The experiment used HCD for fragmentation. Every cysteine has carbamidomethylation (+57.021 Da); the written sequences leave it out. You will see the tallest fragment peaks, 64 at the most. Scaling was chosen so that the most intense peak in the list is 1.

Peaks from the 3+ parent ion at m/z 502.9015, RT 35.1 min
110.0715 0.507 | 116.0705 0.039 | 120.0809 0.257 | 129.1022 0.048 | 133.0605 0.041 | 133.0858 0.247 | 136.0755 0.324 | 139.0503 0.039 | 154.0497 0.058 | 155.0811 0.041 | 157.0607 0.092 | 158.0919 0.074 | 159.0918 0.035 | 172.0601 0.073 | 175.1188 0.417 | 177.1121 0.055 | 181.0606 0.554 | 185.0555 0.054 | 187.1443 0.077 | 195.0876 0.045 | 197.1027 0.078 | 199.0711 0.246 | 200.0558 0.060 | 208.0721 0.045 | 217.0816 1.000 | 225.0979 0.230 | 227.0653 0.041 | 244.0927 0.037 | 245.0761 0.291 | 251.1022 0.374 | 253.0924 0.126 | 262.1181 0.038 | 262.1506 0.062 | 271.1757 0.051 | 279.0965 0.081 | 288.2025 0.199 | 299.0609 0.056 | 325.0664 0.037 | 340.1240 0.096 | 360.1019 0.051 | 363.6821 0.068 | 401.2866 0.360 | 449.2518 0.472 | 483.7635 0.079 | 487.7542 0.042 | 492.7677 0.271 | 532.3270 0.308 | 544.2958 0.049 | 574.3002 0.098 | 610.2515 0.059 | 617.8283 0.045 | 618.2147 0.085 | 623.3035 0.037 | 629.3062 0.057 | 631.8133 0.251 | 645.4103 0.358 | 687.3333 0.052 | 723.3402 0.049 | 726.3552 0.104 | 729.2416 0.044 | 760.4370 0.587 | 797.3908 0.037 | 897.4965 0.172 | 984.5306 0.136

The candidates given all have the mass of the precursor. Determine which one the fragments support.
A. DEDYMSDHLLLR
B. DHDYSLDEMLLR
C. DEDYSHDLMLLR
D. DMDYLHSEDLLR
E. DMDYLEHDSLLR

Option: C; peptide: DEDYSHDLMLLR. Count the b and y ions that match: 10 for A, 7 for B, 15 for C, 4 for D and 4 for E.

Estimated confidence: very high, 99%
Labelled peaks: {"175.1188": "y1", "288.2025": "y2", "401.2866": "y3", "532.3270": "y4", "645.4103": "y5", "760.4370": "y6", "897.4965": "y7", "449.2518": "y7²⁺", "984.5306": "y8", "492.7677": "y8²⁺", "574.3002": "y9²⁺", "631.8133": "y10²⁺", "245.0761": "b2", "360.1019": "b3", "610.2515": "b10²⁺", "158.0919": "y1-NH3", "271.1757": "y2-NH3", "483.7635": "y8-H2O²⁺", "623.3035": "y10-NH3²⁺", "687.3333": "y11-H2O²⁺", "227.0653": "b2-H2O", "729.2416": "b6-H2O", "217.0816": "a2", "197.1027": "int. SH-CO", "225.0979": "int. SH", "251.1022": "int. YS", "253.0924": "int. HD", "279.0965": "int. DY", "340.1240": "int. SHD", "110.0715": "Imm-H", "136.0755": "Imm-Y"}